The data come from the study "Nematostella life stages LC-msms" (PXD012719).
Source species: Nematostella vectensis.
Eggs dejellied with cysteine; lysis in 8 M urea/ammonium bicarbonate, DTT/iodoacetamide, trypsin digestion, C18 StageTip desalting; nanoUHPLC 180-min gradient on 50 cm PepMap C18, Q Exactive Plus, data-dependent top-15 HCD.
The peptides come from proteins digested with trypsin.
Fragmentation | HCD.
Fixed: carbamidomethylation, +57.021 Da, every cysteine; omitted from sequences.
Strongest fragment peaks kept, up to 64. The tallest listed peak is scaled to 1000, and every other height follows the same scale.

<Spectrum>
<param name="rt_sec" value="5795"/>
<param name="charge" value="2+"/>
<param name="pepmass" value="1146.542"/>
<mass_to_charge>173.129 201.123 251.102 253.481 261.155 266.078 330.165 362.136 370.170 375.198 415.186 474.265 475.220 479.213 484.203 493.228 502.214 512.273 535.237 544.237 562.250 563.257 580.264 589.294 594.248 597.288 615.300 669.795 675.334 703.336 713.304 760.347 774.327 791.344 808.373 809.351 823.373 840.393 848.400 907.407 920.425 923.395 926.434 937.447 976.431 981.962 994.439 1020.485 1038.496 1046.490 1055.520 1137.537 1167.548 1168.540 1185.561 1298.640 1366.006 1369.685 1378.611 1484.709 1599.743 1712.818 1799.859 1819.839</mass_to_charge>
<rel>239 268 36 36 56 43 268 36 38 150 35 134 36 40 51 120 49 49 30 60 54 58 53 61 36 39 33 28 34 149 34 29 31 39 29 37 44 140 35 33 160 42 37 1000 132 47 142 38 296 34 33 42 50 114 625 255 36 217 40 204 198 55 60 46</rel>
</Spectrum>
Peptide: SLEYSLDDAIFTPHNDVNNK (0.99)
Elemental formula: C100H150N26O36; Calculated mass: 2291.0706 Da; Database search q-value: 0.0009; Stretches of unproven order: S1-L2, N19-K20
Fragment annotation:
261.16: y2 +NK
375.20: y3 +N
474.27: y4 +V
589.29: y5 +D
703.34: y6 +N
840.39: y7 +H
937.45: y8 +P
1038.50: y9 +T
1185.56: y10 +F
1298.64: y11 +I
1369.69: y12 +A
1484.71: y13 +D
1599.74: y14 +D
1712.82: y15 +L
1799.86: y16 +S
981.96: y17 2+ +Y
1046.49: y18 2+ +E
201.12: b2 +SL
330.17: b3 +E
493.23: b4 +Y
580.26: b5 +S
808.37: b7 +LD
923.40: b8 +D
994.44: b9 +A
823.37: y7-NH3
920.43: y8-NH3
1020.49: y9-H2O
1167.55: y10-H2O
1168.54: y10-NH3
848.40: y15-NH3 2+
475.22: b4-H2O
562.25: b5-H2O
675.33: b6-H2O
976.43: b9-H2O
173.13: a2
1137.54: parent-H2O 2+
251.10: internal YS
479.21: internal YSLD
563.26: internal PHNDV